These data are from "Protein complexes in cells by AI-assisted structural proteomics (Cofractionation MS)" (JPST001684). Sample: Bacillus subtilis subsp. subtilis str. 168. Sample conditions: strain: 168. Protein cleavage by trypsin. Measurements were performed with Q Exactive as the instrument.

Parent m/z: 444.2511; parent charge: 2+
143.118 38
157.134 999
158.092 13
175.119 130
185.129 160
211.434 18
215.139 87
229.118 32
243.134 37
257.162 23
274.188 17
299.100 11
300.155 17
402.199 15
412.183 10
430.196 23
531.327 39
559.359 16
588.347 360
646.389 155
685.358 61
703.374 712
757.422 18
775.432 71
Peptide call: AIDGSGLVR [very high]
PTMs: none | Molecular formula: C37H66N12O13 | Mass error: +0.5 ppm | Measured neutral mass: 886.488 Da | Residues the ladder does not order: A1-I2, S5-L7
Fragment matches: y1 = 175.12, y2 = 274.19, y5 = 531.33, y6 = 588.35, y7 = 703.37, b2 = 185.13, b3 = 300.16, y1-NH3 = 158.09, y2-NH3 = 257.16, y7-H2O = 685.36, a2 = 157.13, int(ID) = 229.12